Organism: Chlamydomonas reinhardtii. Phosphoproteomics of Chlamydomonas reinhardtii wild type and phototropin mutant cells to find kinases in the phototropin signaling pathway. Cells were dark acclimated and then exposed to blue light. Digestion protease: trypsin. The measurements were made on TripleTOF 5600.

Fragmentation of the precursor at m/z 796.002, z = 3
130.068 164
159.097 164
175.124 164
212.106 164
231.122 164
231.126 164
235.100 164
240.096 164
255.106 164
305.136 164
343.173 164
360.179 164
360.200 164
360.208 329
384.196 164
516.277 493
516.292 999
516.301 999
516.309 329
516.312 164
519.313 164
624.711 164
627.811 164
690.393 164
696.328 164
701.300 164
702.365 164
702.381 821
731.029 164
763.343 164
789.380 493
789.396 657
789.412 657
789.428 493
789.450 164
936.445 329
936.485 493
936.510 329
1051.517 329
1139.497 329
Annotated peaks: 516.292: y5, 789.396: y7, 936.485: y8, 343.173: y3-NH3, 360.200: y3, 519.313: b5-H3PO4, 702.365: y6, 763.343: parent-H3PO4³⁺
Assignment: LT[Phospho]GKHETSSM[Oxidation]S[Phospho]DFSWGVANR
Chance of being right: 0.15
Alternative assignments: LTGKHETS[Phospho]SM[Oxidation]S[Phospho]DFSWGVANR, probability 0.10; LTGKHETSS[Phospho]M[Oxidation]S[Phospho]DFSWGVANR, probability 0.10; LT[Phospho]GKHETS[Phospho]SM[Oxidation]SDFSWGVANR, probability 0.10